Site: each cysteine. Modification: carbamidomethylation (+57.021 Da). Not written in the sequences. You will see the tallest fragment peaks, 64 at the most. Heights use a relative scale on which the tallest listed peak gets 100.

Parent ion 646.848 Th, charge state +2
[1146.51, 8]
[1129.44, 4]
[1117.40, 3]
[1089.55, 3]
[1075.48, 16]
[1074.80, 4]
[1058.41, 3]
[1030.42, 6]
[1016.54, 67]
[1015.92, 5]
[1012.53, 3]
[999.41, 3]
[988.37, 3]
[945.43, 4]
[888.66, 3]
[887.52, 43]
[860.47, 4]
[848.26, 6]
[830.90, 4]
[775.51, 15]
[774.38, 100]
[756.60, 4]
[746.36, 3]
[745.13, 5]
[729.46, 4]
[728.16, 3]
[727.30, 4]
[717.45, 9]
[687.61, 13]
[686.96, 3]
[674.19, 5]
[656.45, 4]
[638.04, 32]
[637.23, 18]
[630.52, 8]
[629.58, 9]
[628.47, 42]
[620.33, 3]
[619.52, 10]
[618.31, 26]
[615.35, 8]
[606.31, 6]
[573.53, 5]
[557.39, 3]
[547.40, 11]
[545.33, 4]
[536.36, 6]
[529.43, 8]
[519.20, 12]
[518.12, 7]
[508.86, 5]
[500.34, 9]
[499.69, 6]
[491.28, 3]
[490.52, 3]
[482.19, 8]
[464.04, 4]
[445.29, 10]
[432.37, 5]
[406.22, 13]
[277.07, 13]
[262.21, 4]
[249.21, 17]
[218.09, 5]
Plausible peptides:
* YIELSNQNIAK | almost certain
Elemental formula: C57H93N15O19
Cleavages seen: 7 of 10
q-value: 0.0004
Measured neutral mass: 1291.681 Da
Peptide ends: one end was not made by the enzyme
Residues whose order the peaks leave open: Y1-I2, N6-Q7, N8-I9
Assignments:
y(7) 774.38
y(9) 1016.54
y(8) 887.52
prec-H2O^2+ 638.04
a(2) 249.21
b(9) 1075.48
y(7) 13C 775.51
b(3) 406.22
b(2) 277.07
b(4) 519.20
y(4) 445.29
b(10) 1146.51
b(5) 606.31
b(7) 848.26
y(2) 218.09
y(9)^2+ 508.86
b(10)-NH3 1129.44
b(8)-NH3 945.43
a(4) 491.28
b(9)-NH3 1058.41
y(9)-NH3 999.41
y(8) 13C 888.66

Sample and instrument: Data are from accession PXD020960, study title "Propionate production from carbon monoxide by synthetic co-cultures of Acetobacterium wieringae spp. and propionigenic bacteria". The study covers Acetobacterium wieringae and Anaerotignum neopropionicum DSM 3847. Conditions of this sample: strain: Acetobacterium wieringae strain JM + Anaerotignum neopropionicum DSM 3847; material: cell pellet; treatment: carbon monoxide with 20 mM acetate; medium: basal medium with 1 mM formate, 0.1 g/L yeast extract, 20 mM acetate, CO/N2/CO2 (50:30:20) headspace; time: day 15; extract: SDS lysate, in-gel trypsin digest; fraction: gel slice 2. The enzyme used for digestion was trypsin. The measurements used LTQ Orbitrap as the mass spectrometer and CID for fragmentation. Expect fragment mass errors of up to 0.5 m/z.